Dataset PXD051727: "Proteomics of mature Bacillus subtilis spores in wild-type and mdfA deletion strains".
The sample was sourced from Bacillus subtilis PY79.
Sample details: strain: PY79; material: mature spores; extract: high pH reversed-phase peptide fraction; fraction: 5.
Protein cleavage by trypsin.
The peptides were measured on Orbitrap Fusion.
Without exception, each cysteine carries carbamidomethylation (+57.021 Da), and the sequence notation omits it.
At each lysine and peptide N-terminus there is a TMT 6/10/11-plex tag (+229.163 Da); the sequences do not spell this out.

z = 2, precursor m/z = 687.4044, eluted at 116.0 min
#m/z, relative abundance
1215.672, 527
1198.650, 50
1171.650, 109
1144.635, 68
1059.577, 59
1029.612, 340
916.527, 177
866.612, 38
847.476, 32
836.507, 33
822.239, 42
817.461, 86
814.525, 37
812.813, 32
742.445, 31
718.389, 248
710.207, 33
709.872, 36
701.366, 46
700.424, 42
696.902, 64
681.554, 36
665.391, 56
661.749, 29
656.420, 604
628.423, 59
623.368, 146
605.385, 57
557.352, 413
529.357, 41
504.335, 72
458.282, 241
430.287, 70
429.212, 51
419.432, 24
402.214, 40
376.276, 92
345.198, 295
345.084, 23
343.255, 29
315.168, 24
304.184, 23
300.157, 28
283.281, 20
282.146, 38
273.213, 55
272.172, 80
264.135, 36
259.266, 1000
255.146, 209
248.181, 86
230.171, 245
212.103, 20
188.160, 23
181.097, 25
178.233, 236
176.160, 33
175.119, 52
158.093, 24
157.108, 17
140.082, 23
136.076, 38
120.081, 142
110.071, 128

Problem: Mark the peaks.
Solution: y1 +R (175.119) | y2 +P (272.172) | y6 (718.389) | y7 +V (817.461) | y8 +V (916.527) | y9 +I (1029.612) | b1 +D (345.198) | b2 +I (458.282) | b3 +V (557.352) | b4 +V (656.420) | y1-H2O (157.108) | y1-NH3 (158.093) | y2-NH3 (255.146) | y3-NH3 (402.214) | y6-NH3 (701.366) | b6-H2O (836.507) | a2 (430.287) | a3 (529.357) | a4 (628.423) | int. PTT-H2O (282.146) | int. PTT (300.157) | Imm-F (120.081) | intact tag (230.171)

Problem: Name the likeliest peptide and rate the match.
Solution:
1. DIVVPTTFPR [99%]

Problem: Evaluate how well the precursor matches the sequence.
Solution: Since the calculated m/z is 687.4031, the error works out to +1.8 ppm.

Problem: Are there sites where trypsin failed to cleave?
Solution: No, none.

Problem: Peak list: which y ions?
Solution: y1, y2, y6, y7, y8 and y9.